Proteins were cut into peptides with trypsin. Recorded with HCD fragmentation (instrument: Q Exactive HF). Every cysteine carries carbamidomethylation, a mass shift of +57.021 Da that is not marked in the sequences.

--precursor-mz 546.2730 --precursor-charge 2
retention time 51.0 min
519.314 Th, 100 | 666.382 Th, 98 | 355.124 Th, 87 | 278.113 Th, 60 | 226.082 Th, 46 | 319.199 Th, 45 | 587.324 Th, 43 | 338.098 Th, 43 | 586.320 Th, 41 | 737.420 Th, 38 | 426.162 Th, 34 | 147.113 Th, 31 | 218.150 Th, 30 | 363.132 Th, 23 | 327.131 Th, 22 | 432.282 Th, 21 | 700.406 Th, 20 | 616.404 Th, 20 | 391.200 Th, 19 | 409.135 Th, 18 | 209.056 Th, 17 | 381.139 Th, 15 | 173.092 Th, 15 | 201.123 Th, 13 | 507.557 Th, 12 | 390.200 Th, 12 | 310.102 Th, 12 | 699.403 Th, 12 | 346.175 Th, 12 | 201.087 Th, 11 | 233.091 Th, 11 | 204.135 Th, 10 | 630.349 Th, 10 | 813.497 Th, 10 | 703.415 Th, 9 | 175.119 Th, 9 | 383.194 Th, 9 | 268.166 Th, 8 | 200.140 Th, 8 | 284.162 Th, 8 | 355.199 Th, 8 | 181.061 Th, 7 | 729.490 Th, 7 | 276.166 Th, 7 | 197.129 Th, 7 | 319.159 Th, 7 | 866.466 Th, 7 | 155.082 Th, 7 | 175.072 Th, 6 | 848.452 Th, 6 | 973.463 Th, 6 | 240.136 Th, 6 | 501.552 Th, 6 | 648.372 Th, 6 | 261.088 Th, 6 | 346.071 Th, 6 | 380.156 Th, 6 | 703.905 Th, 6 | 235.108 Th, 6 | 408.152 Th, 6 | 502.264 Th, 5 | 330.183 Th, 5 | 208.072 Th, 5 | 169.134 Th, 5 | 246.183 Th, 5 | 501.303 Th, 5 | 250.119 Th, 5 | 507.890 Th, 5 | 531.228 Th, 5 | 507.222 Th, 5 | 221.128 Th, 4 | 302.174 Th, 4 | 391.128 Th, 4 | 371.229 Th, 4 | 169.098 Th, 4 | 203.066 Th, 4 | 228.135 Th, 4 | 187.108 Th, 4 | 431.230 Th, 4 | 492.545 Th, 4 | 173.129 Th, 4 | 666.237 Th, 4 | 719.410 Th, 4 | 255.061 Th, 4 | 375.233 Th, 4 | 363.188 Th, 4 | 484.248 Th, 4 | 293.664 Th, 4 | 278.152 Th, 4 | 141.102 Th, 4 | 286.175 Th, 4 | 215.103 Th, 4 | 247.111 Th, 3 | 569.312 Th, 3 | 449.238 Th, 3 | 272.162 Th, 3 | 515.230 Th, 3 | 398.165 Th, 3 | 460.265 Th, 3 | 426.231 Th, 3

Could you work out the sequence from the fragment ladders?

Since the precursor at m/z 546.2730 has charge 2+, its neutral mass is 1090.531 Da.

The y-ion series, read from the C-terminus, with a start of 19.018 (water plus a proton):
y1 147.113: +128.095 = K
y2 218.150: +71.037 = A
y3 319.199: +101.049 = T
y4 432.282: +113.083 = L/I
y5 519.314: +87.032 = S
y6 666.382: +147.068 = F
y7 737.420: +71.038 = A
y8 866.466: +129.046 = E
Last y -> MH+ (whole peptide): 225.07 = an unread stretch

b ladder, starting at 1.007 for a proton, read from the N-terminus:
b? 226.082: +225.075 = an unread stretch
b? 355.124: +129.042 = E
b? 426.162: +71.038 = A

Reading, N- to C-terminus: [225.075 Da]EAFSLTAK (unresolved stretches are given as masses). Read L as L or I.

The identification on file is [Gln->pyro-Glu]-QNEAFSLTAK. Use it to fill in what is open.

[Gln->pyro-Glu]-QN weighs 225.075, for the gap of 225.075.
Peptide mass: 1090.529 Da (calculated).

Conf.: secure
Ion assignments: 147.113 [y1], 218.150 [y2], 319.199 [y3], 432.282 [y4], 519.314 [y5], 666.382 [y6], 737.420 [y7], 866.466 [y8], 226.082 [b2], 355.124 [b3], 426.162 [b4], 200.140 [y2-H2O], 201.123 [y2-NH3], 302.174 [y3-NH3], 501.303 [y5-H2O], 648.372 [y6-H2O], 719.410 [y7-H2O], 848.452 [y8-H2O], 208.072 [b2-H2O], 209.056 [b2-NH3], 338.098 [b3-NH3], 408.152 [b4-H2O], 409.135 [b4-NH3], 327.131 [a3], 398.165 [a4], 155.082 [int(TA-H2O)], 173.092 [int(TA)], 201.087 [int(EA)], 235.108 [int(FS)], 268.166 [int(LTA-H2O)], 286.175 [int(LTA)], 449.238 [int(FSLT)]
Likely interfering peptide: YNILPVADGK [z=2] - 204.135 [y2], 278.113 [b2], 319.159 [y3], 390.200 [y4], 391.200 [b3], 586.320 [y6], 699.403 [y7], 700.406 [b6]